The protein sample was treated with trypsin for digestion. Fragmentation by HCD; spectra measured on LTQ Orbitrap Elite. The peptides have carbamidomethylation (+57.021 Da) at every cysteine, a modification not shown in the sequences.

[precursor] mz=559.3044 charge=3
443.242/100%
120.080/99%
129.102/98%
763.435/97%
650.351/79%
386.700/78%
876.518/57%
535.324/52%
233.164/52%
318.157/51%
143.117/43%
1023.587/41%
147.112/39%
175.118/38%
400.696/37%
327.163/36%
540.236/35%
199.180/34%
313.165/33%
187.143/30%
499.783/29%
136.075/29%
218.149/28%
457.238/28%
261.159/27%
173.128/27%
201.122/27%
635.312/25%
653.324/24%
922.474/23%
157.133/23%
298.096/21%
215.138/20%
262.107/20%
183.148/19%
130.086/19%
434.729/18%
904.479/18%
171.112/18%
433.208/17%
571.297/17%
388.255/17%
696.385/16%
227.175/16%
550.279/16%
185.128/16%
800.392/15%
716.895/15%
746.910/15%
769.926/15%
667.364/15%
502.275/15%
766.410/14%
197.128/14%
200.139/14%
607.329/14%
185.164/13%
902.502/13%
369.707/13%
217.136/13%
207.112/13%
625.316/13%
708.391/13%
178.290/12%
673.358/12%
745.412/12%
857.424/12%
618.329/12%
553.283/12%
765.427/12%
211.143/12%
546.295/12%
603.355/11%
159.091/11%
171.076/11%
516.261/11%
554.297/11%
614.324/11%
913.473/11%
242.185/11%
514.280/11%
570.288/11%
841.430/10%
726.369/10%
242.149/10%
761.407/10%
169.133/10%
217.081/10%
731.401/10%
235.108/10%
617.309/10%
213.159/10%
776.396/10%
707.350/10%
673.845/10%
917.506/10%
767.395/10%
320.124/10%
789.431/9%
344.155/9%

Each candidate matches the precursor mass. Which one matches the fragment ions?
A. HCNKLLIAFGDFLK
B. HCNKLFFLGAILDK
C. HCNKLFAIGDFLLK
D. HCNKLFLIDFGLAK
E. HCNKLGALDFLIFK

D
b and y ions with a match: 10 for A, 10 for B, 11 for C, 18 for D and 8 for E.

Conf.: 0.99
Annotated peaks: Imm-F at 120.080 | y1-18 at 129.102 | y1-17 at 130.086 | y1 at 147.112 | y2-18 at 200.139 | y2-17 at 201.122 | y2 at 218.149 | int. GLA at 242.149 | b4-17(2+) at 262.107 | b2 at 298.096 | b5-18(2+) at 318.157 | int. DFG at 320.124 | b5(2+) at 327.163 | y4 at 388.255 | b6(2+) at 400.696 | int. IDFG at 433.208 | b7(2+) at 457.238 | int. CNKL at 516.261 | y5 at 535.324 | b4 at 540.236 | b9(2+) at 571.297 | b5-18 at 635.312 | y6 at 650.351 | b5 at 653.324 | y13-17(2+) at 761.407 | y7 at 763.435 | y13(2+) at 769.926 | b6 at 800.392 | y8 at 876.518 | b7 at 913.473 | y9 at 1023.587